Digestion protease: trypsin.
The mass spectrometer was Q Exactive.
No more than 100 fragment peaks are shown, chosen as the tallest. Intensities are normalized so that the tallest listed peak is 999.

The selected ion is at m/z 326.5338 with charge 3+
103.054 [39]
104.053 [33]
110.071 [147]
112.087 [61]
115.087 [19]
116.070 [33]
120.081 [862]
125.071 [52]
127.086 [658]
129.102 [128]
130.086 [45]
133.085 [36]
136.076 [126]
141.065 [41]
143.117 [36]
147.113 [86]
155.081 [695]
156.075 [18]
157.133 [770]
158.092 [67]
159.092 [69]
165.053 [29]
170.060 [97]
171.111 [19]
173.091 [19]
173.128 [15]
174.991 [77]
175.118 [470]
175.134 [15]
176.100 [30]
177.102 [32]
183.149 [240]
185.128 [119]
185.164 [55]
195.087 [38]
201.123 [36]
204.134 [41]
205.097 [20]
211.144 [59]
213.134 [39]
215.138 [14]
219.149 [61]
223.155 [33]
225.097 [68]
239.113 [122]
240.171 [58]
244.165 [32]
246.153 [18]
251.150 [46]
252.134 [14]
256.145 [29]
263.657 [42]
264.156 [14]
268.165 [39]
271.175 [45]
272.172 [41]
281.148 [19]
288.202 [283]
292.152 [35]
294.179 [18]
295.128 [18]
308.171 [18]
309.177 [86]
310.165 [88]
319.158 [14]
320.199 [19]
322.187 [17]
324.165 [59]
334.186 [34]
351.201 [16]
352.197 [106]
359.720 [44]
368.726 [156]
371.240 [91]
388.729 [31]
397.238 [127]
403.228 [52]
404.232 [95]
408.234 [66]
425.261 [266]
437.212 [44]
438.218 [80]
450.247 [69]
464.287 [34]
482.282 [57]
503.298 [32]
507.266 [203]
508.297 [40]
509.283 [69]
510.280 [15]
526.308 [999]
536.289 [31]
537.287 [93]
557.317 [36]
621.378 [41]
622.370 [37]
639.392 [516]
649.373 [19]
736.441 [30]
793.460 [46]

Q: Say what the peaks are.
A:
imm H 110.071
imm R-NH3 112.087
int GP-CO 127.086
int LG-CO 143.117
int GP 155.081
a(2) 157.133
y(1)-NH3 158.092
int LG 171.111
y(1) 175.118
int PI-CO 183.149
b(2) 185.128
int PI 211.144
y(3)²⁺ 213.134
int IT 215.138
int HI-CO 223.155
int TH 239.113
y(6)³⁺ 246.153
int HI 251.150
y(4)²⁺ 263.657
int LGP 268.165
y(2)-NH3 271.175
y(2) 288.202
y(5)²⁺ 320.199
int ITH-H2O 334.186
int ITH 352.197
y(6)-H2O²⁺ 359.720
y(6)²⁺ 368.726
y(7)²⁺ 397.238
y(3)-NH3 408.234
y(3) 425.261
y(4)-H2O 508.297
y(4)-NH3 509.283
y(4) 526.308
y(5)-H2O 621.378
y(5)-NH3 622.370
y(5) 639.392
y(6) 736.441
y(7) 793.460

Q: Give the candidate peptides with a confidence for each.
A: ALGPITHIR [0.99]